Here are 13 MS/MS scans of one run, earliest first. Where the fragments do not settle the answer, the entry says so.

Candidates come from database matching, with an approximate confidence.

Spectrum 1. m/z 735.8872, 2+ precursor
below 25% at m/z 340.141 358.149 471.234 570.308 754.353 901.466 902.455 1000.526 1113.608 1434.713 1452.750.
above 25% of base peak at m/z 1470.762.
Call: HGYLVPQTGELEK, 90%
Annotation:
mz,ion
901.466,y(8)
1000.526,y(9)
1113.608,y(10)
358.149,b(3)
471.234,b(4)
570.308,b(5)
340.141,b(3)-H2O
1470.762,p

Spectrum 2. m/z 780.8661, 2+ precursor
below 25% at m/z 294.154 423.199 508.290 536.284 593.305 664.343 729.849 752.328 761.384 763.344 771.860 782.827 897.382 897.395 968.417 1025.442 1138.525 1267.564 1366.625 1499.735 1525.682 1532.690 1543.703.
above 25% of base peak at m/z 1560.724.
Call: GHVELGAGSWDNYR, 90%
Annotation:
mz,ion
897.382,y(7)
968.417,y(8)
1025.442,y(9)
1138.525,y(10)
1267.564,y(11)
1366.625,y(12)
294.154,b(3)
423.199,b(4)
536.284,b(5)
593.305,b(6)
664.343,b(7)
508.290,a(5)
771.860,p-H2O++
1560.724,p

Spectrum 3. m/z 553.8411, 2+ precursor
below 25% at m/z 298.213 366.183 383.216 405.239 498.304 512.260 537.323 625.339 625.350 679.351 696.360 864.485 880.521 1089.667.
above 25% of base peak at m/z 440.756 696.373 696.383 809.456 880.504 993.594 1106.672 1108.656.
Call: LLALALEHAR, 99%
Annotation:
mz,ion
383.216,y(3)
512.260,y(4)
625.339,y(5)
696.383,y(6)
809.456,y(7)
405.239,y(7)++
880.504,y(8)
440.756,y(8)++
993.594,y(9)
298.213,b(3)
679.351,y(6)-NH3
1106.672,p

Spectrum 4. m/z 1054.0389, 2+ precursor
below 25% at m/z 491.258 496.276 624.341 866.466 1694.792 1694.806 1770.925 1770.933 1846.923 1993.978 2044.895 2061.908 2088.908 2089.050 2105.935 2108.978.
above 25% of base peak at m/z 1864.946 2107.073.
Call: IEPGVQSNTSEVYVLSQTR, 90%
Annotation:
mz,ion
491.258,y(4)
866.466,y(7)
1864.946,y(17)
1993.978,y(18)
496.276,b(5)
624.341,b(6)
1846.923,y(17)-H2O
2107.073,p

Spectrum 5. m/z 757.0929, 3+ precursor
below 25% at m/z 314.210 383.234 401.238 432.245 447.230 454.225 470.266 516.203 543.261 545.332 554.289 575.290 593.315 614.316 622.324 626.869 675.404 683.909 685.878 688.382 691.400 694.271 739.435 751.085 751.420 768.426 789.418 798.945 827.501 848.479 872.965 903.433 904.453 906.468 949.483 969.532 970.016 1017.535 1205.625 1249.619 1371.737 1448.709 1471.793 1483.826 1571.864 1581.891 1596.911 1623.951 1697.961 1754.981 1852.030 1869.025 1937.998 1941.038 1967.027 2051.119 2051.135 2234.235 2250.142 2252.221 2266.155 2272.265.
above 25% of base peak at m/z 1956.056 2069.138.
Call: TVLSNGTIIKGPAIDTIQNTGR, 99%
Annotation:
mz,ion
447.230,y(4)
575.290,y(5)
688.382,y(6)
789.418,y(7)
904.453,y(8)
1017.535,y(9)
593.315,y(11)++
685.878,y(13)++
1483.826,y(14)
1596.911,y(15)
1697.961,y(16)
1754.981,y(17)
1869.025,y(18)
1956.056,y(19)
2069.138,y(20)
314.210,b(3)
401.238,b(4)
626.869,b(13)++
1581.891,b(16)
969.532,y(19)-H2O++
970.016,y(19)-NH3++
2051.119,y(20)-H2O
383.234,b(4)-H2O
554.289,b(6)-H2O
768.426,b(8)-H2O
751.085,p-H2O+++
751.420,p-NH3+++

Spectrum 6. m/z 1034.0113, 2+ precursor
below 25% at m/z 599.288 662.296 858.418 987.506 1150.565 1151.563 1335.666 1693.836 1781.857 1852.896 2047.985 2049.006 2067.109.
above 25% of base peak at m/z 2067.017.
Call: LTASSSDAALYGAFLHESAR, 90%
Annotation:
mz,ion
599.288,y(5)
987.506,y(9)
1150.565,y(10)
1781.857,y(17)
1852.896,y(18)
662.296,b(7)
2067.017,p
1151.563,y(10) isotope

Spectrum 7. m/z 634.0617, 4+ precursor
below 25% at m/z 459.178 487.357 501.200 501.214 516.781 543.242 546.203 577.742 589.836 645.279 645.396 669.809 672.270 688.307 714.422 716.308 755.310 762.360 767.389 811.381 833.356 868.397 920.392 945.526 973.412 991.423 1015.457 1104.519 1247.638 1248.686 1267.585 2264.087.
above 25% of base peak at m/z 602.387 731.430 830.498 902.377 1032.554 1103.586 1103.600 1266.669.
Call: YAFTDHFNASLYASDVEDVLKK, 90%
Annotation:
mz,ion
487.357,y(4)
602.387,y(5)
731.430,y(6)
830.498,y(7)
945.526,y(8)
1032.554,y(9)
516.781,y(9)++
1103.600,y(10)
1266.669,y(11)
577.742,b(10)++
1267.585,b(11)

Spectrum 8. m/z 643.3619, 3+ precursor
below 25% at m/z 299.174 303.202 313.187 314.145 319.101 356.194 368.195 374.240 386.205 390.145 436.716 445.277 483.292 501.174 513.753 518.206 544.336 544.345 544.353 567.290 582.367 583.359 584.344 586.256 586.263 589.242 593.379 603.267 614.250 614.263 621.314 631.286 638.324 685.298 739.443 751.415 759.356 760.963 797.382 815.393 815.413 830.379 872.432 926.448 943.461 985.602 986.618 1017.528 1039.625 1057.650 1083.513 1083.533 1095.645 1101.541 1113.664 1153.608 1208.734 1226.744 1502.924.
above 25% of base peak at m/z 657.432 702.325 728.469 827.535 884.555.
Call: GM(+15.99)NAQLAIGATGVALVAAGVK, 99%
Annotation:
mz,ion
303.202,y(3)
374.240,y(4)
445.277,y(5)
544.345,y(6)
657.432,y(7)
728.469,y(8)
827.535,y(9)
884.555,y(10)
985.602,y(11)
1113.664,y(13)
1226.744,y(14)
390.145,b(4)
518.206,b(5)
631.286,b(6)
702.325,b(7)
815.413,b(8)
872.432,b(9)
943.461,b(10)
1101.541,b(12)
1039.625,y(12)-NH3
1095.645,y(13)-H2O
1208.734,y(14)-H2O
760.963,y(17)-H2O++
501.174,b(5)-NH3
567.290,b(6)-CH4SO
614.263,b(6)-NH3
638.324,b(7)-CH4SO
685.298,b(7)-NH3
751.415,b(8)-CH4SO
926.448,b(10)-NH3
1083.533,b(12)-H2O
313.187,int(AQL)
314.145,int(NAQ)

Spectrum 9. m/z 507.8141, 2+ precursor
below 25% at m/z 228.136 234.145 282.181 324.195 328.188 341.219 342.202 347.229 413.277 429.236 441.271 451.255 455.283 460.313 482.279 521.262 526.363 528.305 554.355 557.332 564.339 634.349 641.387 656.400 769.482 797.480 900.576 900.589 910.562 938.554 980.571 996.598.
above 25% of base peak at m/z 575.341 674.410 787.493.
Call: NLLVDLLSK, 99%
Annotation:
mz,ion
234.145,y(2)
347.229,y(3)
460.313,y(4)
575.341,y(5)
674.410,y(6)
787.493,y(7)
900.576,y(8)
228.136,b(2)
341.219,b(3)
557.332,y(5)-H2O
656.400,y(6)-H2O
769.482,y(7)-H2O
324.195,b(3)-NH3
328.188,int(LVD)
342.202,int(DLL)
429.236,int(DLLS)
441.271,int(LLVD)

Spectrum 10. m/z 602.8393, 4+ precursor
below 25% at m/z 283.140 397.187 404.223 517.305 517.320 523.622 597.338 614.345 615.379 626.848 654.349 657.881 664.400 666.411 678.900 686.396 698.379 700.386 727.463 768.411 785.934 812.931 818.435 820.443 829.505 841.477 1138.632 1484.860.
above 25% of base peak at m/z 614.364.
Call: GPQPPDILKPTYIFGGIPLTQR, 90%
Annotation:
mz,ion
404.223,y(3)
517.305,y(4)
614.364,y(5)
841.477,y(8)
283.140,b(3)
818.435,b(8)
654.349,b(12)++
812.931,b(15)++
597.338,y(5)-NH3
664.400,int(PPDILK)

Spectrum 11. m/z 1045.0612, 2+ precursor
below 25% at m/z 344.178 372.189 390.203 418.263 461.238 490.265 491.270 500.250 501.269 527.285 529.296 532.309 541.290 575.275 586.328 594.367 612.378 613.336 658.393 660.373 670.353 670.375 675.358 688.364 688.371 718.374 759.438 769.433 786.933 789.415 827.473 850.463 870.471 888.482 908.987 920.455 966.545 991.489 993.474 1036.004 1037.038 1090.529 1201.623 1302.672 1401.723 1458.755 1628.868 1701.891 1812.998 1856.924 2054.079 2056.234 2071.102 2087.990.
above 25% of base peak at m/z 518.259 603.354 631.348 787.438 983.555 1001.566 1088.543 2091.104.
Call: EFLAGIGVTLPAMADANTLGK, 99%
Annotation:
mz,ion
418.263,y(4)
532.309,y(5)
603.354,y(6)
718.374,y(7)
789.415,y(8)
920.455,y(9)
991.489,y(10)
1088.543,y(11)
1201.623,y(12)
1302.672,y(13)
1401.723,y(14)
1458.755,y(15)
1628.868,y(17)
850.463,y(18)++
1812.998,y(19)
390.203,b(3)
461.238,b(4)
518.259,b(5)
631.348,b(6)
688.364,b(7)
787.438,b(8)
888.482,b(9)
1001.566,b(10)
586.328,y(6)-NH3
372.189,b(3)-H2O
500.250,b(5)-H2O
613.336,b(6)-H2O
670.353,b(7)-H2O
769.433,b(8)-H2O
870.471,b(9)-H2O
983.555,b(10)-H2O
490.265,a(5)
660.373,a(7)
759.438,a(8)

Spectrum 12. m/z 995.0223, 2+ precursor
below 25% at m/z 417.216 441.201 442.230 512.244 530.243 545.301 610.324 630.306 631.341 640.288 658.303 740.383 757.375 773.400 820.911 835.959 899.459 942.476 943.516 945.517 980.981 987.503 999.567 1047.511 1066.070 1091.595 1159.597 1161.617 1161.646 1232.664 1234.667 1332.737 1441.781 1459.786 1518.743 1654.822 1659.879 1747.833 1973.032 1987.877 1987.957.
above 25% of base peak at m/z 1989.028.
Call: ESIEAQVAAFLQAGGEIQK, 99%
Annotation:
mz,ion
631.341,y(6)
943.516,y(9)
1161.617,y(11)
1232.664,y(12)
1459.786,y(14)
1659.879,y(16)
530.243,b(5)
658.303,b(6)
757.375,b(7)
899.459,b(9)
1159.597,b(11)
1441.781,y(14)-H2O
441.201,b(4)-H2O
512.244,b(5)-H2O
640.288,b(6)-H2O
630.306,a(6)
1989.028,p
442.230,int(IEAQ)

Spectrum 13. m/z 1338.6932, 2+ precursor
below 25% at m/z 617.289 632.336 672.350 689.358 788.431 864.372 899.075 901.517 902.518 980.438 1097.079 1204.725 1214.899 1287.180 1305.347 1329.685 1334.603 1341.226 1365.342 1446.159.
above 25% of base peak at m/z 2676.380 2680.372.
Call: SQALDGEYTLEEALAALLVGSGLEAR, 60%
Annotation:
mz,ion
632.336,y(6)
689.358,y(7)
788.431,y(8)
901.517,y(9)
864.372,b(8)
1329.685,p-H2O++
2676.380,p
902.518,y(9) isotope

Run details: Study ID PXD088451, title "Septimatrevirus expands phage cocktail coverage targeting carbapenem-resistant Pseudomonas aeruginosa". Cleaved with trypsin. Instrument for these spectra: timsTOF HT.